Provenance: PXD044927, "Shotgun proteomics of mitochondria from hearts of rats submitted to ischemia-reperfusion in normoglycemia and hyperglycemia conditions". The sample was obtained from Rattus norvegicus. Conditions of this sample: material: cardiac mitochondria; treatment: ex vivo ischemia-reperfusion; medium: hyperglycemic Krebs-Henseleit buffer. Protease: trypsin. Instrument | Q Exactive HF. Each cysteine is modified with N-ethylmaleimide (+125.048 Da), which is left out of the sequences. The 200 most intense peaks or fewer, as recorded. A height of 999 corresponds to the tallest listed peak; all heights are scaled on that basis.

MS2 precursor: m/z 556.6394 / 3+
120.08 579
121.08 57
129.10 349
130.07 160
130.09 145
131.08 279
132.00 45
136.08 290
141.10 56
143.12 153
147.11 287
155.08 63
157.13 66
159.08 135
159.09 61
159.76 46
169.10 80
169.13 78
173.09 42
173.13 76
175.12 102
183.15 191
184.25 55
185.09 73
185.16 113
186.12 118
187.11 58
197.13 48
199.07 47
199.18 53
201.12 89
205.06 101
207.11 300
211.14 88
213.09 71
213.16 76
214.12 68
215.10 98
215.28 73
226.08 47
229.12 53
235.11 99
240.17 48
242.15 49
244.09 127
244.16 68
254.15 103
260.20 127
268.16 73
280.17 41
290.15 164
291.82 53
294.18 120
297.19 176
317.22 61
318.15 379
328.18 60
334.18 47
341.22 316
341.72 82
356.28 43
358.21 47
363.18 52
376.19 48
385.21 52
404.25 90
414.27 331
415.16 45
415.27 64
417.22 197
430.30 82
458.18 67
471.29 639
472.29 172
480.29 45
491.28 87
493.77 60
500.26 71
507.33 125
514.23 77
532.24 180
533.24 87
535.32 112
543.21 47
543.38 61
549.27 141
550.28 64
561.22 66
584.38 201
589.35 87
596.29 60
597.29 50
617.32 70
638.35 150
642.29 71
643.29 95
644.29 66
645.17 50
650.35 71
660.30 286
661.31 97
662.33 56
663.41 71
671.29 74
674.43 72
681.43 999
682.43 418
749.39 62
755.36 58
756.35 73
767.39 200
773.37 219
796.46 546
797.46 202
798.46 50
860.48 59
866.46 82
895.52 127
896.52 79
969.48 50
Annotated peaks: 147.11 y1 +K; 260.20 y2 +I; 317.22 y3 +G; 414.27 y4 +P; 471.29 y5 +G; 584.38 y6 +L; 681.43 y7 +P; 341.22 y7²⁺; 796.46 y8 +D; 895.52 y9 +V; 205.06 b2 +M[+15.9949]G; 318.15 b3 +L; 417.22 b4 +V; 532.24 b5 +D; 660.30 b6 +Q; 129.10 y1-H2O; 130.09 y1-NH3; 254.15 b3-CH4SO; 514.23 b5-H2O; 642.29 b6-H2O; 290.15 a3; 155.08 internal-GP; 183.15 internal-PL-CO; 185.09 internal-DP-CO; 185.16 internal-LV-CO; 187.11 internal-VD-CO; 211.14 internal-PL; 213.09 internal-DP; 213.16 internal-LV; 215.10 internal-VD; 242.15 internal-QL; 244.09 internal-DQ; 268.16 internal-PLG; 328.18 internal-LVD; 385.21 internal-GLVD; 535.32 internal-PLGPGI; 341.72 y7²⁺ isotope; 415.27 y4 isotope; 472.29 y5 isotope; 533.24 b5 isotope; 661.31 b6 isotope; 682.43 y7 isotope; 797.46 y8 isotope; 798.46 y8 2nd isotope; 896.52 y9 isotope
Matches:
1. M[+15.9949]GLVDQLVDPLGPGIK	0.99
Mods: oxidation on M1 | Molecular formula: C74H126N18O23S | Explained intensity: 54% | Backbone bonds with an ion: 14 of 15 | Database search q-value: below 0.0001 | Taxon: Rattus norvegicus | Precursor neutral mass: 1666.896 Da | Order not fixed by the main ion series: M1-G2